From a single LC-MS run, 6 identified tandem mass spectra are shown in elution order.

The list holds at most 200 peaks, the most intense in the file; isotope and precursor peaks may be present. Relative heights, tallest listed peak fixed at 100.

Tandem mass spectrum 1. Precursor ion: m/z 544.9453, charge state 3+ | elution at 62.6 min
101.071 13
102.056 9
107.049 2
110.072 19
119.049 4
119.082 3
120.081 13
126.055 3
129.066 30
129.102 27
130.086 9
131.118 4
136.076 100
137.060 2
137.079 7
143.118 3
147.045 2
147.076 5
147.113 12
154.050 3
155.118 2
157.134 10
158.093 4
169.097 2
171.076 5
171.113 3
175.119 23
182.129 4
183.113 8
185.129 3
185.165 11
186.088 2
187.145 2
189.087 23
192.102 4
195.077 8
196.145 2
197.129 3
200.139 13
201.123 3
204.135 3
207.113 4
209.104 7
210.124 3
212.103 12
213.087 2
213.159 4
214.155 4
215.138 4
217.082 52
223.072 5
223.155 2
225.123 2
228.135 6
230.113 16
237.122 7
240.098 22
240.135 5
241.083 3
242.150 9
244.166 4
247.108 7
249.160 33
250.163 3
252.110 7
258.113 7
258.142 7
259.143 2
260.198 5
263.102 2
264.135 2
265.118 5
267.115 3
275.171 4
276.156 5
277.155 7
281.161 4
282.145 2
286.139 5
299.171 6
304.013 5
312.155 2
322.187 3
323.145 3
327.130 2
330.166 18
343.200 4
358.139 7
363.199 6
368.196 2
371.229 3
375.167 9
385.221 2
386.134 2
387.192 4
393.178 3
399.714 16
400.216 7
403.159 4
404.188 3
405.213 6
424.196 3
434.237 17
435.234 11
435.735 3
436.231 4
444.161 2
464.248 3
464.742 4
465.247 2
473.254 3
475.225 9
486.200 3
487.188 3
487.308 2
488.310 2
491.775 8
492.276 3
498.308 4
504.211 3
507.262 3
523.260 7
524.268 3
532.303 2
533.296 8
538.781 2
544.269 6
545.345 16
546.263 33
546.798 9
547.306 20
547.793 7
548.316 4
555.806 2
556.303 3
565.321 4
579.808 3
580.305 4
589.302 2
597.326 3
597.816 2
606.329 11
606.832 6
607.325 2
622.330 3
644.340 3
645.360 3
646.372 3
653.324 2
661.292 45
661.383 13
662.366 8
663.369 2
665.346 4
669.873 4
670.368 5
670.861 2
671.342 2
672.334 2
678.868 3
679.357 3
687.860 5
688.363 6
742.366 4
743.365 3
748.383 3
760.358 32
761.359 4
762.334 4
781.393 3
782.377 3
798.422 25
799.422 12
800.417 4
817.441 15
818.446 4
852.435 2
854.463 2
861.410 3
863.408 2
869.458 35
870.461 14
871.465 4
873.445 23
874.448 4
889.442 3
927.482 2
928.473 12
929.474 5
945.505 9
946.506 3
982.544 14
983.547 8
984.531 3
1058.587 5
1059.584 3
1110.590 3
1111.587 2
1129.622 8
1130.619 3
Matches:
* EQYTQIAHNLASTR via the M+1 peak, high
Monoisotopic mass: 1630.8063 Da | Matched intensity: 33% | Precursor neutral mass: 1631.814 Da (M+1 peak) | Stretches of unproven order: E1-Q2, H8-L10, S12-T13
Peak identities: 136.08 is immonium Y, 869.46 is y8, 798.42 is y7, 175.12 is y1, 240.10 is b2-H2O, 110.07 is immonium H, 434.24 is y4, 230.11 is a2, 399.71 is y7(2+), 982.54 is y9, 870.46 is y8 13C, 101.07 is immonium Q, 799.42 is y7 13C, 606.33 is y11(2+), 435.23 is y8(2+), 546.80 is y10-H2O(2+), 102.06 is a1, 491.78 is y9(2+), 983.55 is y9 13C, 400.22 is y7(2+) 13C, 137.08 is immonium Y 13C, 606.83 is y11(2+) 13C, 299.17 is internal-NLA, 363.20 is y3, 688.36 is y12(2+) 13C, 687.86 is y12(2+), 158.09 is y1-NH3, 343.20 is internal-TQI, 871.47 is y8 13C2, 436.23 is internal-IAHN, 403.16 is b3-H2O, 322.19 is internal-IAH, 435.74 is y8(2+) 13C, 644.34 is y6-NH3, 393.18 is a3, 492.28 is y9(2+) 13C, 241.08 is b2-NH3, 504.21 is b4-H2O, 323.15 is internal-AHN, 556.30 is y10(2+) 13C, 781.39 is y7-NH3, 597.33 is y11-H2O(2+), 597.82 is y11-NH3(2+), 555.81 is y10(2+), 852.44 is y8-NH3

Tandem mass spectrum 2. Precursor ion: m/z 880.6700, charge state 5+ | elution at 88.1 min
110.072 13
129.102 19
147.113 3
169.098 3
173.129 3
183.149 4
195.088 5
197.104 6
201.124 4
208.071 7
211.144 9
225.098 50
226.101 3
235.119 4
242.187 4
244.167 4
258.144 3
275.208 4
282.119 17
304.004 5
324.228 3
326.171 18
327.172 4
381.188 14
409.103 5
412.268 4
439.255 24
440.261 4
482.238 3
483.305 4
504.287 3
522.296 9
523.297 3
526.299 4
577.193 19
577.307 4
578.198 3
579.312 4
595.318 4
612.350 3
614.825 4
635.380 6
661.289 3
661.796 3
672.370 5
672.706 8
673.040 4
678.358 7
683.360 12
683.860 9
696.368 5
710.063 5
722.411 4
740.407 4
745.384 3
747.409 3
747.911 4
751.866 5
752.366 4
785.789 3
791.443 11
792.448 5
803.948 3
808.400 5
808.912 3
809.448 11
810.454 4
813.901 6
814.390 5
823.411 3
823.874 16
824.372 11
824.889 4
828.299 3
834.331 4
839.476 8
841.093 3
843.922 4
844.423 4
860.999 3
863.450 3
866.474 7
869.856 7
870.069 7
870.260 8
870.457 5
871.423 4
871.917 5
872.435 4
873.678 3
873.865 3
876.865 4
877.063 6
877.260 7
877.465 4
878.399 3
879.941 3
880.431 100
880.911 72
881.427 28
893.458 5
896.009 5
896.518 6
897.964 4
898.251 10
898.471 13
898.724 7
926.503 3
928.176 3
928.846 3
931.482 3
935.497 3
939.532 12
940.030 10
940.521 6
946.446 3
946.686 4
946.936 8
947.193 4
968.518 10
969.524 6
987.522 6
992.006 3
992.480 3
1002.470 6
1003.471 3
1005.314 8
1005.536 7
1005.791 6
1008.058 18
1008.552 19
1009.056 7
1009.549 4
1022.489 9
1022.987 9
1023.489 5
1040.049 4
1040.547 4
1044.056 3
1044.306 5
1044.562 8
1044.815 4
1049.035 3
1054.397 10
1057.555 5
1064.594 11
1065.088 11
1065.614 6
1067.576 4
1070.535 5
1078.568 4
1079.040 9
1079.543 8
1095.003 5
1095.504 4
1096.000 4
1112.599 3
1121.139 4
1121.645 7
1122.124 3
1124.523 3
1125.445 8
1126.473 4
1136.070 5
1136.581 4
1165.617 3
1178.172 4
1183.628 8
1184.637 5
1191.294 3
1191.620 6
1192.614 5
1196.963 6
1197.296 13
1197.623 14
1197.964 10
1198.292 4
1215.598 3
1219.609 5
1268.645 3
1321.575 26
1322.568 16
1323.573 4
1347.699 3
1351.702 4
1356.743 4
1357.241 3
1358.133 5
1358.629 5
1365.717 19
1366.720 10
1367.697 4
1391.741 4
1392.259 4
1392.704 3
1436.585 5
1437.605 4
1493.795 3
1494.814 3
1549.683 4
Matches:
* SHGVTITIPHNANC[Carbamidomethyl]IANQDLIIHSAIIKPSNVEVQEAHKK via the M+2 peak, high
Monoisotopic mass: 4396.3074 Da | Matched intensity: 44% | Precursor neutral mass: 4398.314 Da (M+2 peak) | Stretches of unproven order: S1-H2, P9-H10, N13-C14, Q18-D19, S30-N31
Peak identities: 225.10 is b2, 1008.55 is y18(2+) 13C, 1365.72 is y12, 129.10 is y1-H2O, 1008.06 is y18(2+), 282.12 is b3, 381.19 is b4, 1197.62 is y32(3+) 13C2, 110.07 is immonium H, 1197.30 is y32(3+) 13C, 939.53 is y17(2+), 683.36 is y12(2+), 1064.59 is y19(2+), 1065.09 is y19(2+) 13C, 791.44 is b8-H2O, 809.45 is b8, 1197.96 is y32(3+) 13C3, 968.52 is y8, 1366.72 is y12 13C, 940.03 is y17(2+) 13C, 1079.04 is b20(2+), 1022.49 is b19(2+), 1022.99 is b19(2+) 13C, 211.14 is internal-IP, 522.30 is b10(2+), 683.86 is y12(2+) 13C, 672.71 is y18(3+) 13C, 1079.54 is b20(2+) 13C, 839.48 is y7, 877.26 is precursor-NH3(5+) 13C2, 1009.06 is y18(2+) 13C2, 1121.65 is y20(2+) 13C, 678.36 is b7-H2O, 866.47 is y23(3+), 1196.96 is y32(3+), 969.52 is y8 13C, 197.10 is a2, 877.06 is precursor-NH3(5+) 13C, 896.52 is y16(2+) 13C, 1023.49 is b19(2+) 13C2, 672.37 is y18(3+), 751.87 is b14(2+), 792.45 is b8-H2O 13C, 893.46 is b25(3+), 696.37 is b7, 710.06 is y19(3+), 195.09 is internal-HG, 896.01 is y16(2+), 1070.54 is b20-NH3(2+), 808.40 is b15(2+), 844.42 is b16(2+) 13C, 595.32 is b6, 877.47 is precursor-NH3(5+) 13C3, 1121.14 is y20(2+), 876.87 is precursor-NH3(5+), 201.12 is internal-VT, 752.37 is b14(2+) 13C, 275.21 is y2, 740.41 is y6, 412.27 is y3, 577.31 is b6-H2O, 614.83 is b12(2+), 843.92 is b16(2+), 1391.74 is y25(2+), 579.31 is b11(2+), 183.15 is internal-IP-CO, 242.19 is internal-IK, 235.12 is internal-PH, 1067.58 is y9, 483.31 is y4, 747.91 is y13(2+) 13C, 673.04 is y18(3+) 13C2, 810.45 is b8 13C, 1493.80 is y13, 747.41 is y13(2+), 147.11 is y1, 612.35 is y5, 173.13 is internal-VT-CO, 1268.65 is y11, 226.10 is b2 13C, 258.14 is internal-GVT, 928.18 is y25(3+), 803.95 is y14(2+), 482.24 is b5, 1347.70 is y12-H2O

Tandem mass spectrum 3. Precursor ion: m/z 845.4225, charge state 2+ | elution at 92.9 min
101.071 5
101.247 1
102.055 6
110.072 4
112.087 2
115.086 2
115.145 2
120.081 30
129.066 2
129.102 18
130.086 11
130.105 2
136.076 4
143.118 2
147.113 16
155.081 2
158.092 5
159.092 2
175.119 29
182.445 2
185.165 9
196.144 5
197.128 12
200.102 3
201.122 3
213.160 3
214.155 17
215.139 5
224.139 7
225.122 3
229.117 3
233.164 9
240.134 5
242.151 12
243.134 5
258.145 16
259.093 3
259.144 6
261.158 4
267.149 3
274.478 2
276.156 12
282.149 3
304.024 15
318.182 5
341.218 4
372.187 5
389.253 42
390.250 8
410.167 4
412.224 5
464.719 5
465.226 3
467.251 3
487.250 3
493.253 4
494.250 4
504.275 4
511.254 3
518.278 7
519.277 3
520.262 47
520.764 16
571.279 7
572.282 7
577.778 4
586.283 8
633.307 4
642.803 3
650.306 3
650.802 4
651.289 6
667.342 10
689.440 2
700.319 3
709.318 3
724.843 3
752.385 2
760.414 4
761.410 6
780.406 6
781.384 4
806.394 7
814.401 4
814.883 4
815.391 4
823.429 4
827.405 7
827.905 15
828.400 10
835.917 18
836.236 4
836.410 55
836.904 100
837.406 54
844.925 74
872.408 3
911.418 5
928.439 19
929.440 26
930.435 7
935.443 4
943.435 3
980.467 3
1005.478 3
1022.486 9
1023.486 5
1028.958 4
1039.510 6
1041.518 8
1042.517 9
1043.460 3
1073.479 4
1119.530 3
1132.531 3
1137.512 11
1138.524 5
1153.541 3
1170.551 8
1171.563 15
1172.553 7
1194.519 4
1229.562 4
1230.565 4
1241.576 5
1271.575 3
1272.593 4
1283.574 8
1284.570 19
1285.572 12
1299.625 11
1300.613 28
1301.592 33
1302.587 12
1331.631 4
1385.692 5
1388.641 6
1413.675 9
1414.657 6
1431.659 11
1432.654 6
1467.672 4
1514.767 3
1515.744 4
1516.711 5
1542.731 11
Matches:
* QLFFDSERYDLTR, fairly high
Monoisotopic mass: 1688.8158 Da | Precursor mass error: +8.6 ppm | Matched intensity: 52% | Precursor neutral mass: 1688.830 Da | Stretches of unproven order: S6-E7
Peak identities: 836.90 is precursor-NH3(2+), 836.41 is precursor-H2O(2+), 837.41 is precursor-NH3(2+) 13C, 520.26 is y8(2+), 389.25 is y3, 1301.59 is b10, 120.08 is immonium F, 175.12 is y1, 1284.57 is b10-NH3, 214.16 is a2, 520.76 is y8(2+) 13C, 242.15 is b2, 1302.59 is b10 13C, 197.13 is internal-LT-H2O, 1285.57 is b10-NH3 13C, 1137.51 is y9-NH3, 1431.66 is y11-NH3, 667.34 is y5, 233.16 is internal-LF-CO, 1022.49 is y8-NH3, 1283.57 is b10-H2O, 518.28 is b4-H2O, 224.14 is b2-H2O, 1414.66 is b11, 259.14 is y2-NH3, 1039.51 is y8, 102.06 is immonium E, 651.29 is b10(2+), 1432.65 is y11-NH3 13C, 158.09 is y1-NH3, 215.14 is internal-LT, 372.19 is b3-NH3, 1138.52 is y9-NH3 13C, 101.07 is a1, 412.22 is y6(2+), 1023.49 is y8-NH3 13C, 633.31 is b5-H2O, 781.38 is y12(2+), 261.16 is internal-LF, 823.43 is y6, 504.28 is y4, 935.44 is y7-NH3, 577.78 is y9(2+), 136.08 is immonium Y, 642.80 is y10-NH3(2+), 201.12 is internal-DL-CO, 650.31 is y5-NH3, 519.28 is b4-H2O 13C, 229.12 is internal-DL, 1005.48 is b8-H2O, 724.84 is y11(2+), 487.25 is y4-NH3, 511.25 is y8-H2O(2+), 225.12 is b2-NH3, 112.09 is immonium R-NH3

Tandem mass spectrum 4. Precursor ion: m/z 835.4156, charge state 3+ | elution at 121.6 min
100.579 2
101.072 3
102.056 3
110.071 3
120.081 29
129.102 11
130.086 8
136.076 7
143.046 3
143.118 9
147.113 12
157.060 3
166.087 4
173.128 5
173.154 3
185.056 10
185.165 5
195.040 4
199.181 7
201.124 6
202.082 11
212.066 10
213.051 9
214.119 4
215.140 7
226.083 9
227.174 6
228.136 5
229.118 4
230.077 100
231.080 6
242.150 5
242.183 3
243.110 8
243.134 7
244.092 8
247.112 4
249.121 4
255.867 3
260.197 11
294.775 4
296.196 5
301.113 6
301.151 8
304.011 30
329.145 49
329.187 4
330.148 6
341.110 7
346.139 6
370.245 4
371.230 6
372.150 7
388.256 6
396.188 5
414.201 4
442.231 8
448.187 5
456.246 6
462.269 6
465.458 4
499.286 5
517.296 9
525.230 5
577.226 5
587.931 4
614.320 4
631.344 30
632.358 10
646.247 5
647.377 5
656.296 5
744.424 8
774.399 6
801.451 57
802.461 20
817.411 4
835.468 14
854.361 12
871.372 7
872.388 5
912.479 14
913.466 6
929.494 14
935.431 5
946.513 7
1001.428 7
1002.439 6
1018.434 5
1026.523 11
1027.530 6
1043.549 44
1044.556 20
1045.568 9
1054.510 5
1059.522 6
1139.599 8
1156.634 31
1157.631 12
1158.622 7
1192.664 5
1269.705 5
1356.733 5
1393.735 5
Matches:
* DNVLENDAFESIINQGINEQLK via the M+1 peak, high
Monoisotopic mass: 2502.2238 Da | Matched intensity: 74% | Precursor neutral mass: 2503.225 Da (M+1 peak) | Stretches of unproven order: D1-N2, E5-A8
Peak identities: 230.08 is b2, 801.45 is y7, 329.15 is b3, 1043.55 is y9, 1156.63 is y10, 631.34 is y5, 120.08 is immonium F, 1044.56 is y9 13C, 802.46 is y7 13C, 912.48 is y8-NH3, 929.49 is y8, 147.11 is y1, 1157.63 is y10 13C, 854.36 is b8-NH3, 202.08 is a2, 129.10 is y1-H2O, 260.20 is y2, 1026.52 is y9-NH3, 212.07 is b2-H2O, 517.30 is y4, 213.05 is b2-NH3, 1045.57 is y9 13C2, 226.08 is internal-EN-H2O, 301.15 is a3, 442.23 is b4, 1139.60 is y10-NH3, 244.09 is internal-EN, 243.11 is internal-NQ, 744.42 is y6, 130.09 is y1-NH3, 215.14 is internal-LE-CO, 199.18 is internal-II-CO, 372.15 is internal-NEQ, 243.13 is internal-LE, 1001.43 is b9-NH3, 871.37 is b8, 1002.44 is b9-NH3 13C, 1027.53 is y9-NH3 13C, 456.25 is y8-H2O(2+), 201.12 is internal-SI, 371.23 is y3-NH3, 231.08 is b2 13C, 301.11 is internal-NDA, 227.17 is internal-II, 388.26 is y3, 330.15 is b3 13C, 1356.73 is y12, 1018.43 is b9, 228.14 is internal-IN, 1269.71 is y11, 242.15 is internal-QL, 499.29 is y4-H2O, 173.13 is internal-SI-CO, 370.25 is y3-H2O, 614.32 is y5-NH3, 214.12 is internal-NV, 102.06 is immonium E, 101.07 is immonium Q

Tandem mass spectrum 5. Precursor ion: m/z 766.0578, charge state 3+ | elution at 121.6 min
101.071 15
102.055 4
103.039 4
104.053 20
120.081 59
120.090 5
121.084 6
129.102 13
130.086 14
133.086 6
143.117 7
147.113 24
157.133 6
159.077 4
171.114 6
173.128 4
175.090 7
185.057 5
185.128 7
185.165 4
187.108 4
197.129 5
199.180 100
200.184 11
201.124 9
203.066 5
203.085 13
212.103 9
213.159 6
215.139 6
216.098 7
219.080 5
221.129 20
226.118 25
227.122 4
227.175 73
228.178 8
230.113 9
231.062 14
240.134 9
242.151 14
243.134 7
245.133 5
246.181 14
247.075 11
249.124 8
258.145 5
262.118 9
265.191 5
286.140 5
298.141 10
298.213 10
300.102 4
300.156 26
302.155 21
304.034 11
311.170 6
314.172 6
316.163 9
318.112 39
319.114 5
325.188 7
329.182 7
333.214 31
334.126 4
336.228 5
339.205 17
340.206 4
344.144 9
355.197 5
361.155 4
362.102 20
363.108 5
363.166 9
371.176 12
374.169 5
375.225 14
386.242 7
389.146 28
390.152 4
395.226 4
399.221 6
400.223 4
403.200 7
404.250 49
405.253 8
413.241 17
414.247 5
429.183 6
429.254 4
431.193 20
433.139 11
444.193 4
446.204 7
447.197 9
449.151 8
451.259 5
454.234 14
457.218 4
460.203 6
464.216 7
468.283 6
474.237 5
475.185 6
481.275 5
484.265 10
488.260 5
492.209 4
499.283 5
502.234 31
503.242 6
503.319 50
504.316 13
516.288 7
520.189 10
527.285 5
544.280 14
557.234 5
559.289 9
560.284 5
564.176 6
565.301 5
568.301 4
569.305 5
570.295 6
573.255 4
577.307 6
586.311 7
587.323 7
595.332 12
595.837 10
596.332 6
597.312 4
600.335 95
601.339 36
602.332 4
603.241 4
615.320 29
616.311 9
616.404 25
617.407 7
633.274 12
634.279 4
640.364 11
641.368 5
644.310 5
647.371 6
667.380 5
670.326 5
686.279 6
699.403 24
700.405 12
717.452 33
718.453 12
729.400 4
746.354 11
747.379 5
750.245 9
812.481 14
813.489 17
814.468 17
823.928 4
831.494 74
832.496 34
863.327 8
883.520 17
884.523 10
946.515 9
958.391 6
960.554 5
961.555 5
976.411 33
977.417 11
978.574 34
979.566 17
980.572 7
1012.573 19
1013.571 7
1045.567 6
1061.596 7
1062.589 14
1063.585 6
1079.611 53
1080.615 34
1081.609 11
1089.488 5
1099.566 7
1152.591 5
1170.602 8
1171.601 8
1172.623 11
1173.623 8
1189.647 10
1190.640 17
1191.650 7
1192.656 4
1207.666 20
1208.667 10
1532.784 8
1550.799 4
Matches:
* ILADMAMN[Deamidated]DIQTFNTIVASVK, high
Monoisotopic mass: 2295.1491 Da | Precursor mass error: +1.1 ppm | Matched intensity: 61% | Precursor neutral mass: 2295.152 Da | Stretches of unproven order: N8-D9, T12-F13
Peak identities: 199.18 is a2, 831.49 is y8, 227.18 is b2, 120.08 is immonium F, 1079.61 is y10, 503.32 is y5, 404.25 is y4, 318.11 is internal-ADM, 1080.62 is y10 13C, 832.50 is y8 13C, 717.45 is y7, 976.41 is b9, 333.21 is y3, 615.32 is b6, 389.15 is internal-ADMA, 300.16 is internal-LAD, 616.40 is y6, 147.11 is y1, 221.13 is internal-TF-CO, 362.10 is internal-MN[Deamidated]D, 104.05 is immonium M, 1207.67 is y11, 431.19 is internal-LADM, 814.47 is y8-NH3, 1190.64 is y11-NH3, 813.49 is y8-H2O, 413.24 is b4, 101.07 is immonium Q, 242.15 is internal-IQ, 544.28 is b5, 130.09 is y1-NH3, 231.06 is internal-N[Deamidated]D, 1062.59 is y10-NH3, 246.18 is y2, 203.09 is internal-MA, 129.10 is y1-H2O, 718.45 is y7 13C, 595.33 is y11-H2O(2+), 746.35 is b7, 977.42 is b9 13C, 200.18 is a2 13C, 433.14 is internal-AMN[Deamidated]D, 247.08 is internal-DM, 1208.67 is y11 13C, 298.21 is b3, 595.84 is y11-H2O(2+) 13C, 262.12 is internal-FN, 344.14 is internal-N[Deamidated]DI, 230.11 is internal-QT, 363.17 is internal-TFN, 212.10 is internal-QT-H2O, 240.13 is internal-VAS-H2O, 228.18 is b2 13C, 449.15 is internal-DMAM, 1532.78 is y14-H2O, 405.25 is y4 13C, 249.12 is internal-TF, 1191.65 is y11-NH3 13C, 216.10 is internal-NT, 329.18 is internal-NTI, 175.09 is internal-MA-CO, 617.41 is y6 13C, 516.29 is a5, 185.13 is internal-LA, 143.12 is internal-VA-CO, 587.32 is a6, 386.24 is y4-H2O, 1061.60 is y10-H2O, 464.22 is internal-TFNT, 1063.59 is y10-NH3 13C, 157.13 is internal-LA-CO, 215.14 is internal-TI, 475.19 is internal-MN[Deamidated]DI, 171.11 is internal-VA, 121.08 is immonium F 13C, 213.16 is internal-IV, 311.17 is internal-NTI-H2O, 319.11 is internal-ADM 13C, 414.25 is b4 13C, 219.08 is internal-DM-CO, 258.15 is internal-VAS, 203.07 is internal-N[Deamidated]D-CO, 960.55 is y9-H2O, 363.11 is internal-MN[Deamidated]D 13C, 481.28 is y9-NH3(2+), 961.56 is y9-H2O 13C, 1089.49 is b10, 197.13 is internal-TI-H2O, 1550.80 is y14, 187.11 is internal-SV, 334.13 is internal-MAM, 395.23 is b4-H2O, 597.31 is b6-H2O, 185.17 is internal-IV-CO, 390.15 is internal-ADMA 13C, 1192.66 is y11-NH3 13C2, 159.08 is internal-AS

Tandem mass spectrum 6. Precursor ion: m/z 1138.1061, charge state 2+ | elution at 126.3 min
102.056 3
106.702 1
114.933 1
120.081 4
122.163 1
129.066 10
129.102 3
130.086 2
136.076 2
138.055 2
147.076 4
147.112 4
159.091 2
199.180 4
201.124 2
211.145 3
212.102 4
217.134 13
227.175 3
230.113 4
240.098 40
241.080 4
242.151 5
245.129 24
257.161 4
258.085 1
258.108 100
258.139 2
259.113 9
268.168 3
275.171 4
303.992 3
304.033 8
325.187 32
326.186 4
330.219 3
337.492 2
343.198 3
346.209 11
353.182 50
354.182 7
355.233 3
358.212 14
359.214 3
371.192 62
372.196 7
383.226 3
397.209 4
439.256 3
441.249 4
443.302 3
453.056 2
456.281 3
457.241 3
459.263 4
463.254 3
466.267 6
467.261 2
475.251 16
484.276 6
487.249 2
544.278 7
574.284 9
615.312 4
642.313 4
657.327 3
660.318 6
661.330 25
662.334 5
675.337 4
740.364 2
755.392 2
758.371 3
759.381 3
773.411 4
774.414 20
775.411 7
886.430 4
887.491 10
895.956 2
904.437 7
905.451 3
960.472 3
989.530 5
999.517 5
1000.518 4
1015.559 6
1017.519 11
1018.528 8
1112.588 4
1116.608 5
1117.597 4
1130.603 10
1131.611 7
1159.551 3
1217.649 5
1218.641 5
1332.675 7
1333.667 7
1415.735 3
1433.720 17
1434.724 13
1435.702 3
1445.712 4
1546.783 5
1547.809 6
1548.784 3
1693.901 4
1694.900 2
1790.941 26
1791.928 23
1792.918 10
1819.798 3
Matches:
* EQILPFITDTTQLLWEAQK via the M+1 peak, high
Monoisotopic mass: 2273.1943 Da | Matched intensity: 66% | Precursor neutral mass: 2274.198 Da (M+1 peak) | Stretches of unproven order: E1-Q2, P5-I7
Peak identities: 258.11 is b2, 371.19 is b3, 353.18 is b3-H2O, 240.10 is b2-H2O, 1790.94 is y15, 661.33 is y5, 245.13 is internal-PF, 774.41 is y6, 1433.72 is y12, 475.25 is y4, 358.21 is internal-LPF, 1434.72 is y12 13C, 217.13 is internal-PF-CO, 346.21 is y3, 887.49 is y7, 574.28 is internal-PFITD, 259.11 is b2 13C, 372.20 is b3 13C, 1332.68 is y11, 775.41 is y6 13C, 354.18 is b3-H2O 13C, 466.27 is b4-H2O, 484.28 is b4, 1015.56 is y8, 1116.61 is y9, 1217.65 is y10, 662.33 is y5 13C, 242.15 is internal-QI, 459.26 is internal-PFIT, 257.16 is y2-H2O, 147.11 is y1, 241.08 is b2-NH3, 230.11 is a2, 120.08 is immonium F, 675.34 is internal-PFITDT, 199.18 is internal-IL-CO, 275.17 is y2, 456.28 is a4, 359.21 is internal-LPF 13C, 102.06 is a1, 343.20 is a3, 227.18 is internal-IL, 211.15 is internal-LP, 129.10 is y1-H2O, 355.23 is internal-QIL, 457.24 is y4-H2O, 130.09 is y1-NH3, 159.09 is immonium W

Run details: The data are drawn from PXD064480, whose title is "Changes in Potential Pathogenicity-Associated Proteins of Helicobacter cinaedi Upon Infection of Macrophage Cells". organism=Helicobacter cinaedi CCUG 18818 = ATCC BAA-847. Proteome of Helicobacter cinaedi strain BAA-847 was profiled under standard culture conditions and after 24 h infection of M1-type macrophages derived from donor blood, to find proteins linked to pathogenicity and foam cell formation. Sample details: strain: ATCC BAA-847. Digestion enzyme: trypsin. Which instrument? Q Exactive HF.